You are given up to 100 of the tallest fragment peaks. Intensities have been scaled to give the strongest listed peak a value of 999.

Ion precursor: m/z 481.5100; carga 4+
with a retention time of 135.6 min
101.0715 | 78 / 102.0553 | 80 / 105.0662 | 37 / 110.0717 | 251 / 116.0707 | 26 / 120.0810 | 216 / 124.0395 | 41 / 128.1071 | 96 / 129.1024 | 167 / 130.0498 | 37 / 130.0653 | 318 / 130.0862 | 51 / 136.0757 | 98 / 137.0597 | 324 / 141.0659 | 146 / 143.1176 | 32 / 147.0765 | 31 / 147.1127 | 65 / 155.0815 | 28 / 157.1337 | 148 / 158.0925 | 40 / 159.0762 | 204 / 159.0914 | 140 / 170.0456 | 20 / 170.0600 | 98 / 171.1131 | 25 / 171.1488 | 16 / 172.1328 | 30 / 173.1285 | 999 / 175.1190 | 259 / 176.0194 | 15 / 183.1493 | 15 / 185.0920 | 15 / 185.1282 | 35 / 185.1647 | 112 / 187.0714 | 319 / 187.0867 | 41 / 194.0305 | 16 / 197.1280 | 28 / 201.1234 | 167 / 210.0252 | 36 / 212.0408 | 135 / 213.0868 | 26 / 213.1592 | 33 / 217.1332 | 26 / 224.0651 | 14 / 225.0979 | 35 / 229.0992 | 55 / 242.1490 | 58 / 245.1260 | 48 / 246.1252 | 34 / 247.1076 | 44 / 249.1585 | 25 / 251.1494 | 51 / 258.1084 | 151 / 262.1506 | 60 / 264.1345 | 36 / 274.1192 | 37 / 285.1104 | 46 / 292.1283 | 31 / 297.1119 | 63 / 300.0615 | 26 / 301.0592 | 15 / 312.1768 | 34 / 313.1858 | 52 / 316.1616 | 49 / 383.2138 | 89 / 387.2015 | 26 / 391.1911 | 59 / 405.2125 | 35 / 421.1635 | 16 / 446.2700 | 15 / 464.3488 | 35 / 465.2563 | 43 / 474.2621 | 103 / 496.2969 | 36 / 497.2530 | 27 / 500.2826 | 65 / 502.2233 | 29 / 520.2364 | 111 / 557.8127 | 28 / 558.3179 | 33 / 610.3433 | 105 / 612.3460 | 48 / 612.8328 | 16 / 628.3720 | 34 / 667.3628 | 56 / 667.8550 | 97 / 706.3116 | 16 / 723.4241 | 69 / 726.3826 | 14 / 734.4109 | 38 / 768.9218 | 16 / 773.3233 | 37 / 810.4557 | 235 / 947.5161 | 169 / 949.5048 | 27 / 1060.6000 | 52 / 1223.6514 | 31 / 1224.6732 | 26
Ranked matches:
#1 SIGEAIQYLHSINIAHR as its M+1 isotope: low, 50%
#2 SIGEAIQ[+0.9840]YLHSINIAHR: very low, 35%
Deamidation and a 13C precursor both add about 1 Da.
From protein: MAP kinase-activated protein kinase 2 (MAPKAPK2, P49137); Protein positions: 169-185; Taxon: Homo sapiens
Annotation for the first candidate:
  173.1285 a2
  175.1190 y1
  110.0717 immonium H
  810.4557 y7
  947.5161 y8
  201.1234 b2
  258.1084 int GEA
  610.3433 y5
  474.2621 y8++
  136.0757 immonium Y
  667.8550 y11-NH3++
  383.2138 y3
  102.0553 immonium E
  101.0715 immonium Q
  723.4241 y6
  667.3628 y11-H2O++
  313.1858 int AIQ
  1060.6000 y9
  465.2563 y8-H2O++
  158.0925 y1-NH3
  496.2969 y4
  405.2125 int IQY
  312.1768 y2
  1223.6514 y10

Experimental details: The sample comes from Homo sapiens. Sample conditions: material: peripheral blood mononuclear cells; treatment: untreated control; extract: cytoplasmic proteins; method: LC-MS/MS, Q Exactive. The digest was prepared with trypsin. Spectra were acquired by HCD fragmentation.